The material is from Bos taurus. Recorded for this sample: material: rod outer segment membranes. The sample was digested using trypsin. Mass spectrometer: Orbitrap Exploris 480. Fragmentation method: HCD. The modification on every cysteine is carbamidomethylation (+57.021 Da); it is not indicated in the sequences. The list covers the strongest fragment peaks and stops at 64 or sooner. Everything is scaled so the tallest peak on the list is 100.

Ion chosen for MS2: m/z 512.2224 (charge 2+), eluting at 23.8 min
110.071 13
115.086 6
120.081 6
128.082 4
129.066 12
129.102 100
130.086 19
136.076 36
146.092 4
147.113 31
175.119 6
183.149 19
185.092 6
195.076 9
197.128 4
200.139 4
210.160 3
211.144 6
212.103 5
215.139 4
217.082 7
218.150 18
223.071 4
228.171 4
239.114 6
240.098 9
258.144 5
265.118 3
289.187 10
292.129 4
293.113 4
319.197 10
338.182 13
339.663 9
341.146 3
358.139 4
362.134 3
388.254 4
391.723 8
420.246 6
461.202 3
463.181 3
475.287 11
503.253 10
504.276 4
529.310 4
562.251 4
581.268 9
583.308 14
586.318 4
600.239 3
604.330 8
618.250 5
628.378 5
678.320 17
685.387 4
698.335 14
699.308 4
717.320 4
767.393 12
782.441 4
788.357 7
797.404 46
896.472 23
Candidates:
* ETDPGADYR (0.55)
Interpreted peaks:
110.071 13 none
115.086 6 none
120.081 6 none
128.082 4 none
129.066 12 none
129.102 100 none
130.086 19 none
136.076 36 Y immonium
146.092 4 none
147.113 31 none
175.119 6 y1
183.149 19 none
185.092 6 none
195.076 9 none
197.128 4 none
200.139 4 none
210.160 3 none
211.144 6 none
212.103 5 none
215.139 4 none
217.082 7 none
218.150 18 none
223.071 4 none
228.171 4 none
239.114 6 none
240.098 9 none
258.144 5 none
265.118 3 none
289.187 10 none
292.129 4 none
293.113 4 none
319.197 10 none
338.182 13 y2
339.663 9 y6^2+
341.146 3 none
358.139 4 none
362.134 3 none
388.254 4 none
391.723 8 none
420.246 6 none
461.202 3 none
463.181 3 none
475.287 11 none
503.253 10 none
504.276 4 none
529.310 4 none
562.251 4 none
581.268 9 y5
583.308 14 none
586.318 4 none
600.239 3 none
604.330 8 none
618.250 5 none
628.378 5 none
678.320 17 y6
685.387 4 none
698.335 14 none
699.308 4 none
717.320 4 none
767.393 12 none
782.441 4 none
788.357 7 none
797.404 46 none
896.472 23 none